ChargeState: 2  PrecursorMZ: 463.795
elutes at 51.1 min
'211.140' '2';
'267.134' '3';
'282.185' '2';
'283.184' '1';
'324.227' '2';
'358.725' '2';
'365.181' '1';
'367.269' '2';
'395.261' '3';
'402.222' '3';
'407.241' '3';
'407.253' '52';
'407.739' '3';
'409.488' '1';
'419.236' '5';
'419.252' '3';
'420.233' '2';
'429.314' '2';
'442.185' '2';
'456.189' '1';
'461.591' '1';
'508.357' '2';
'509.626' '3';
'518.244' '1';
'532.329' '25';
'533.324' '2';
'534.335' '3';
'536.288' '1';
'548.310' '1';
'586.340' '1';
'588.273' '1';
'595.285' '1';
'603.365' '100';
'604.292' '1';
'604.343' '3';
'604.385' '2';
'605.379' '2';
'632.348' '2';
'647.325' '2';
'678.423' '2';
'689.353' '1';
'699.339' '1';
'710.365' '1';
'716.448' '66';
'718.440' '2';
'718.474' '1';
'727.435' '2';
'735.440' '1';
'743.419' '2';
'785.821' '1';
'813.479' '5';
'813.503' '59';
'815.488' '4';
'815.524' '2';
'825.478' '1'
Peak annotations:
324.227	b3
358.725	y6^2+
367.269	a4
395.261	b4
402.222	y3-NH3
407.253	y7^2+
419.236	y3
508.357	b5
532.329	y4
586.340	y5-NH3
603.365	y5
716.448	y6
813.503	y7
ID: IPIAILMR [confident]
Elemental formula: C43H79N11O9S
Calculated mass: 925.5783 Da
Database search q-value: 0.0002
Source protein: DNA-directed RNA polymerase subunit beta (NEF87_002137, A0ABY6HSL7)
Residues: 236-243
Observed mass: 925.575 Da
Residues the ladder does not order: L6-R8

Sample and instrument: Organism of origin: Candidatus Lokiarchaeum ossiferum. Sample conditions: material: formaldehyde-crosslinked cell lysate; treatment: anti-Lokiactin antibody pull-down; extract: immunoprecipitation, on-bead digest. The enzyme used for digestion was trypsin. For these measurements the instrument was timsTOF HT.